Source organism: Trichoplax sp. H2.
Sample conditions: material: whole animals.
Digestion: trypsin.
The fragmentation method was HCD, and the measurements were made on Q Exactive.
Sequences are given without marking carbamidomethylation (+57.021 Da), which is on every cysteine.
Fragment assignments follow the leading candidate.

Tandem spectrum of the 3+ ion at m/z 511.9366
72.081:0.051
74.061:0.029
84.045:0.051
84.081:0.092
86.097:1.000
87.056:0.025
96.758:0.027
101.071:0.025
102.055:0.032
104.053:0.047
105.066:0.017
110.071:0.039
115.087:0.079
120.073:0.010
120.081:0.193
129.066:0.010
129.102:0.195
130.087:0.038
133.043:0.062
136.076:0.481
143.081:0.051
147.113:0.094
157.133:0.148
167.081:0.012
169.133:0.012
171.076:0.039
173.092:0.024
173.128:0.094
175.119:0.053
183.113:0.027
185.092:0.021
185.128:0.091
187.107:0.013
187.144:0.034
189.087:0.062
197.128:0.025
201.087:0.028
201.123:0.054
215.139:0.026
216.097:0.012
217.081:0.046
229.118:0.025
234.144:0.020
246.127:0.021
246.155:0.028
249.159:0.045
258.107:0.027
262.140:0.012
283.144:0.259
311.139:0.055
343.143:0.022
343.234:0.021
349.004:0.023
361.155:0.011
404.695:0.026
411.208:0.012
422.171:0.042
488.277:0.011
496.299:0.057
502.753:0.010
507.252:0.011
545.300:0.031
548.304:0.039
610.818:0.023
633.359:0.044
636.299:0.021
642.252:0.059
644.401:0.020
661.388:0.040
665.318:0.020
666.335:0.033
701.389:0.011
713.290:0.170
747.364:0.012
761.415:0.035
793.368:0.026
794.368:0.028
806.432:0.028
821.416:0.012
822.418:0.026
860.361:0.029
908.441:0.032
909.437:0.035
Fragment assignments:
- 175.119: y1 +R
- 246.155: y2 +A
- 496.299: y4 +HI
- 633.359: y5 +H
- 761.415: y6 +Q
- 488.277: y8²⁺ +TI
- 545.300: y9²⁺ +N
- 610.818: y10²⁺ +M
- 185.128: b2 +LA
- 666.335: y11-H2O²⁺
- 157.133: a2
- 74.061: T immonium
- 84.045: E-H2O immonium
- 86.097: L/I immonium
- 87.056: N immonium
- 101.071: Q immonium
- 102.055: E immonium
- 104.053: M immonium
- 110.071: H immonium
Possible identities: {"LAEMNTIQHHIAR": "very high, 99%"}
Modifications: none
Formula: C65H108N22O19S
Share of listed intensity explained: 36%
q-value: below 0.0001
Measured neutral mass: 1532.788 Da
Stretches of unproven order: L1-A2, T6-I7, H10-I11
Probably co-isolated: YFAGYCDK (2+, m/z 512.22): y1 147.113, y2 262.140, b2 311.139, y3 422.171, y5 642.252, y6 713.290, y7 860.361